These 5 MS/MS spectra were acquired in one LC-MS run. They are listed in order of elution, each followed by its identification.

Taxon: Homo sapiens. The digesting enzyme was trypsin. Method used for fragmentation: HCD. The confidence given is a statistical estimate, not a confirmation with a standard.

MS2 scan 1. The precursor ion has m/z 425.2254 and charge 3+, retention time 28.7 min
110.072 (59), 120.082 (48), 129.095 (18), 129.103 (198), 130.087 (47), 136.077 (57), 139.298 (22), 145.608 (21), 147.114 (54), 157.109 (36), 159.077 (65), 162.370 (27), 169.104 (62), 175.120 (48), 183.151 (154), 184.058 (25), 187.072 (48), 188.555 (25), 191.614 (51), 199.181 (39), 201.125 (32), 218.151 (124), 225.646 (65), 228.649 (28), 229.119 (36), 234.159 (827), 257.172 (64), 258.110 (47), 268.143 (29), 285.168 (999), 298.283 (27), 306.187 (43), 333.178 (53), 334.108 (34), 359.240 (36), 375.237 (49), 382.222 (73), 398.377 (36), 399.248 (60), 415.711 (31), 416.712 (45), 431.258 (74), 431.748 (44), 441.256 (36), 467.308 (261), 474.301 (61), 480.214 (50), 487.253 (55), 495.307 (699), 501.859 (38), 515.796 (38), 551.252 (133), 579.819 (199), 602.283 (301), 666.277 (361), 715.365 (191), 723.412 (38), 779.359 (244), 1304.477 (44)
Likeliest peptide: RQPILDAM[Oxidation]DAK, 99%
Marked peaks:
m/z 147.114: y1
m/z 218.151: y2
m/z 333.178: y3
m/z 480.214: y4
m/z 551.252: y5
m/z 666.277: y6
m/z 779.359: y7
m/z 285.168: b2
m/z 382.222: b3
m/z 191.614: b3 2+
m/z 495.307: b4
m/z 723.412: b6
m/z 129.103: y1-H2O
m/z 130.087: y1-NH3
m/z 201.125: y2-NH3
m/z 487.253: y5-CH4SO
m/z 602.283: y6-CH4SO
m/z 715.365: y7-CH4SO
m/z 268.143: b2-NH3
m/z 257.172: a2
m/z 467.308: a4
m/z 159.077: internal-DA-CO
m/z 187.072: internal-DA
m/z 229.119: internal-LD
m/z 334.108: internal-DAM[Oxidation]

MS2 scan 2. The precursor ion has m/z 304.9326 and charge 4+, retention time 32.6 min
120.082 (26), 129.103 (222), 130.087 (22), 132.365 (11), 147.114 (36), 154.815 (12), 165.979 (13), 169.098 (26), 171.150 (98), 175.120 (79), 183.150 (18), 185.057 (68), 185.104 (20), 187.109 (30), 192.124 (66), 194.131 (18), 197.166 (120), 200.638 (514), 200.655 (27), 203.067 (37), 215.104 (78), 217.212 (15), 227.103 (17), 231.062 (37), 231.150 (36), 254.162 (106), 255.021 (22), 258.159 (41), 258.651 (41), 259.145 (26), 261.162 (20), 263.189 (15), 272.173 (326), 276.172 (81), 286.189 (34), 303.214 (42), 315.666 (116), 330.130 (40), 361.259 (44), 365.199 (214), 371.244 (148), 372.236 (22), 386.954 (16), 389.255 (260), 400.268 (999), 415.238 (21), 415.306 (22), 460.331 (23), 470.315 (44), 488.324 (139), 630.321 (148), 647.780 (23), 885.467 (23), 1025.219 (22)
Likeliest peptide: KFLVVDDPRK, 99%
Marked peaks:
m/z 147.114: y1
m/z 303.214: y2
m/z 400.268: y3
m/z 200.638: y3 2+
m/z 630.321: y5
m/z 315.666: y5 2+
m/z 365.199: y6 2+
m/z 276.172: b2
m/z 389.255: b3
m/z 488.324: b4
m/z 129.103: y1-H2O
m/z 130.087: y1-NH3
m/z 286.189: y2-NH3
m/z 192.124: y3-NH3 2+
m/z 258.159: b2-H2O
m/z 259.145: b2-NH3
m/z 371.244: b3-H2O
m/z 470.315: b4-H2O
m/z 361.259: a3
m/z 460.331: a4
m/z 187.109: internal-VD-CO
m/z 203.067: internal-DD-CO
m/z 215.104: internal-VD
m/z 231.062: internal-DD
m/z 254.162: internal-PR
m/z 261.162: internal-FL
m/z 330.130: internal-VDD
m/z 120.082: imm F

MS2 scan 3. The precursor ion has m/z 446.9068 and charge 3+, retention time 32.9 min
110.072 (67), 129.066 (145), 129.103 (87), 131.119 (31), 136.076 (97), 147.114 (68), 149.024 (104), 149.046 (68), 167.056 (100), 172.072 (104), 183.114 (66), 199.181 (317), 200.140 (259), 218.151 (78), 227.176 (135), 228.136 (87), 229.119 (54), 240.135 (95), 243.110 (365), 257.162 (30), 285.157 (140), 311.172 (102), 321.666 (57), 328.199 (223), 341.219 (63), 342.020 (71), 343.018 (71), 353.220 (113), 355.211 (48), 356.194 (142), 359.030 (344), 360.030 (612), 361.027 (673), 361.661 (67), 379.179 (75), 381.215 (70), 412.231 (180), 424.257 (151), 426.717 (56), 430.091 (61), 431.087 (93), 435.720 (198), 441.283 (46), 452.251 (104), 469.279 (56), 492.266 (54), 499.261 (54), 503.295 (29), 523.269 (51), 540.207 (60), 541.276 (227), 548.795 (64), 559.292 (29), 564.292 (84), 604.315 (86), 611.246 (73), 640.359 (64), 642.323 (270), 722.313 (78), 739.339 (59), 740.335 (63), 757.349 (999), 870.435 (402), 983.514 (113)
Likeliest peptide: AGNILLN[Deamidated]TEGHAK, 99%
Marked peaks:
m/z 147.114: y1
m/z 218.151: y2
m/z 355.211: y3
m/z 412.231: y4
m/z 541.276: y5
m/z 642.323: y6
m/z 321.666: y6 2+
m/z 757.349: y7
m/z 379.179: y7 2+
m/z 870.435: y8
m/z 435.720: y8 2+
m/z 983.514: y9
m/z 492.266: y9 2+
m/z 129.066: b2
m/z 243.110: b3
m/z 356.194: b4
m/z 469.279: b5
m/z 129.103: y1-H2O
m/z 200.140: y2-H2O
m/z 523.269: y5-H2O
m/z 739.339: y7-H2O
m/z 426.717: y8-H2O 2+
m/z 452.251: b5-NH3
m/z 328.199: a4
m/z 441.283: a5
m/z 172.072: internal-GN
m/z 199.181: internal-IL-CO
m/z 227.176: internal-IL
m/z 228.136: internal-NI
m/z 229.119: internal-LN[Deamidated]
m/z 285.157: internal-GNI
m/z 341.219: internal-NIL
m/z 110.072: imm H

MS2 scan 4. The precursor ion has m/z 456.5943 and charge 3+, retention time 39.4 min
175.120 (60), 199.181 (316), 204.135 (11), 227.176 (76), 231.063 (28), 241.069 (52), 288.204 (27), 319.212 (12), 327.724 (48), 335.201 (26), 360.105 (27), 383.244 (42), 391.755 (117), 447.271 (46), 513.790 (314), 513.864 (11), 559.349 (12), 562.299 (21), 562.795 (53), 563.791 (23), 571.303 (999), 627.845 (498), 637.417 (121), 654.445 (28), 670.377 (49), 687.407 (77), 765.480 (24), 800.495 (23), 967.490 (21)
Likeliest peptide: LLDDEQPLRLR, 99%
Marked peaks:
m/z 175.120: y1
m/z 288.204: y2
m/z 654.445: y5
m/z 327.724: y5 2+
m/z 391.755: y6 2+
m/z 513.790: y8 2+
m/z 571.303: y9 2+
m/z 627.845: y10 2+
m/z 227.176: b2
m/z 637.417: y5-NH3
m/z 319.212: y5-NH3 2+
m/z 765.480: y6-NH3
m/z 383.244: y6-NH3 2+
m/z 447.271: y7-H2O 2+
m/z 562.299: y9-H2O 2+
m/z 562.795: y9-NH3 2+
m/z 199.181: a2
m/z 231.063: internal-DD
m/z 360.105: internal-DDE

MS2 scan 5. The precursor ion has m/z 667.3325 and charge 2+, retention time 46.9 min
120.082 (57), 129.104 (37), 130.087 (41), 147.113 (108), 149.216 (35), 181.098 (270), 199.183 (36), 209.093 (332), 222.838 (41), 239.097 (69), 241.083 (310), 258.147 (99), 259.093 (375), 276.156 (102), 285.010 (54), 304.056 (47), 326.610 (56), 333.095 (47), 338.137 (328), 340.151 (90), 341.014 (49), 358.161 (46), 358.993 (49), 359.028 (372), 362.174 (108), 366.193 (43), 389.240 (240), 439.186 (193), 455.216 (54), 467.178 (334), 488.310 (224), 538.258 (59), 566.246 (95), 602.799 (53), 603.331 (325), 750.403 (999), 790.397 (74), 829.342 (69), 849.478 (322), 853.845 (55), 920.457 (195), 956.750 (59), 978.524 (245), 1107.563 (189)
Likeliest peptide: Q[Deamidated]PEEVFDVLEK, 99%
Marked peaks:
m/z 147.113: y1
m/z 276.156: y2
m/z 389.240: y3
m/z 488.310: y4
m/z 603.331: y5
m/z 750.403: y6
m/z 849.478: y7
m/z 978.524: y8
m/z 1107.563: y9
m/z 602.799: y10 2+
m/z 129.104: y1-H2O
m/z 130.087: y1-NH3
m/z 258.147: y2-H2O
m/z 209.093: b2-H2O
m/z 338.137: b3-H2O
m/z 467.178: b4-H2O
m/z 566.246: b5-H2O
m/z 241.083: internal-EE-H2O
m/z 259.093: internal-EE
m/z 340.151: internal-EEV-H2O
m/z 358.161: internal-EEV
m/z 362.174: internal-VFD
m/z 455.216: internal-PEEV
m/z 120.082: imm F